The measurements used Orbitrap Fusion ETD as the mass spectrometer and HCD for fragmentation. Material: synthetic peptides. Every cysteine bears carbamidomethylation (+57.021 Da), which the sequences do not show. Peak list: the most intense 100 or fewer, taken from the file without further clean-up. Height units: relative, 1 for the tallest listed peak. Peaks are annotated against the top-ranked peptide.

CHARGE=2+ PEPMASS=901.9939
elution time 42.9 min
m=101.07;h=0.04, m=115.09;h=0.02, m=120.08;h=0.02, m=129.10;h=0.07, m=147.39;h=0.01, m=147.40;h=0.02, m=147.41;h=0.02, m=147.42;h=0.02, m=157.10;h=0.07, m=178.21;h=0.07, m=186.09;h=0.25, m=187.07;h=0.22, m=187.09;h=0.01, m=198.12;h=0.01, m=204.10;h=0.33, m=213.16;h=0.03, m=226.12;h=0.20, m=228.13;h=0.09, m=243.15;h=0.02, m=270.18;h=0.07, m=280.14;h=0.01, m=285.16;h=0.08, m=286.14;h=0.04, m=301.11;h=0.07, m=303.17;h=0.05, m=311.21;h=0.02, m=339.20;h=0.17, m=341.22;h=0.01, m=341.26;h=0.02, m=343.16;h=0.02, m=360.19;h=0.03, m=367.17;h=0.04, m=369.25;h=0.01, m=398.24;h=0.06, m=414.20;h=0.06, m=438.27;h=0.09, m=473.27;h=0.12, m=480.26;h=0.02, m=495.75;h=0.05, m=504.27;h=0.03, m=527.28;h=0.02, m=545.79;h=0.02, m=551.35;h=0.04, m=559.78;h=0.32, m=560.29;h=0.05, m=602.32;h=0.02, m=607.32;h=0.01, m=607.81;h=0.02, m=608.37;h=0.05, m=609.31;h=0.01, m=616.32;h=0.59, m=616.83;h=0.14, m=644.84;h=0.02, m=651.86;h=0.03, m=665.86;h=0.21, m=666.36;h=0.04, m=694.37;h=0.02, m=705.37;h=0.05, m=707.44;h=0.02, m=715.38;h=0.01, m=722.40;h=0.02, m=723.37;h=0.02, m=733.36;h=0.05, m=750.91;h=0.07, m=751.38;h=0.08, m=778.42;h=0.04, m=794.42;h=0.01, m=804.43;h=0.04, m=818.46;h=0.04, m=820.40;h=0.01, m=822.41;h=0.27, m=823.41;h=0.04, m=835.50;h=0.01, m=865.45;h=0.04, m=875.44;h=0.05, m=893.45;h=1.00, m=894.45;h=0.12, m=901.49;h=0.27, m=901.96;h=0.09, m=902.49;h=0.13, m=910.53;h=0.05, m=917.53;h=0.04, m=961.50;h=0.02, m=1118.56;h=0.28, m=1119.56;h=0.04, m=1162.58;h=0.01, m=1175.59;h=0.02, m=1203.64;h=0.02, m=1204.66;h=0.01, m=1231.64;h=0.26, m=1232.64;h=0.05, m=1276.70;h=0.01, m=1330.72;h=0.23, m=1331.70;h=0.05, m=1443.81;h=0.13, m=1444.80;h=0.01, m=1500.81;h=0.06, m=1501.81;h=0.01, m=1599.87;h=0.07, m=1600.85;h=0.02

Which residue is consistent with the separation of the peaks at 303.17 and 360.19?
Observed 57.02, residue mass 57.02, matched to glycine (G).

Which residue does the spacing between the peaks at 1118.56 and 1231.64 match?
Between the peaks lies a gap of 113.08, matching leucine or isoleucine (L/I), for which the residue mass is 113.08.

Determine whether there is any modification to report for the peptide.
Modifications to report: none.

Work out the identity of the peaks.
101.07 (imm Q), 129.10 (GV-CO internal), 157.10 (GV internal), 186.09 (y2-H2O), 187.07 (y2-NH3), 187.09 (y2-H2O iso1), 198.12 (PQ-CO internal), 204.10 (y2), 213.16 (LV internal), 226.12 (PQ internal), 228.13 (VQ internal), 270.18 (VLG internal), 280.14 (HAA internal), 285.16 (y3-H2O), 286.14 (y3-NH3), 301.11 (b3), 303.17 (y3), 339.20 (PQL internal), 341.22 (QLV internal), 343.16 (y4-NH3), 360.19 (y4), 367.17 (SHAA internal), 369.25 (VLGV internal), 398.24 (LGVQ internal), 414.20 (b4), 438.27 (PQLV internal), 473.27 (y5), 495.75 (b10^2), 527.28 (b5), 551.35 (PQLVL internal), 559.78 (b11^2), 560.29 (b11^2 iso1), 607.32 (b12-H2O^2), 607.81 (b12-NH3^2), 608.37 (PQLVLG internal), 616.32 (b12^2), 616.83 (b12^2 iso1), 665.86 (b13^2), 666.36 (b13^2 iso1), 722.40 (b14^2), 723.37 (a7), 733.36 (b7-H2O), 750.91 (b15^2), 751.38 (b7), 794.42 (a8), 822.41 (b8), 823.41 (b8 iso1), 865.45 (a9), 875.44 (b9-H2O), 893.45 (b9), 894.45 (b9 iso1), 910.53 (y9), 1118.56 (b11), 1119.56 (b11 iso1), 1203.64 (a12), 1204.66 (a12 iso1), 1231.64 (b12), 1232.64 (b12 iso1), 1276.70 (y13), 1330.72 (b13), 1331.70 (b13 iso1), 1443.81 (b14), 1444.80 (b14 iso1), 1500.81 (b15), 1501.81 (b15 iso1)

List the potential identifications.
DGQIISHAAPQLVLGVQG, 99%

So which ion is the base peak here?
m/z 893.45 is due to b9, that is, the first 9 residues (DGQIISHAA), charge 1+.

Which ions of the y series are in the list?
y2, y3, y4, y5, y9 and y13.

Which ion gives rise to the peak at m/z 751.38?
Peak m/z 751.38 -> b7: the first 7 residues (DGQIISH), charge 1+.

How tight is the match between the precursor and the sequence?
Calculation gives m/z 901.9916, hence an error of +2.6 ppm.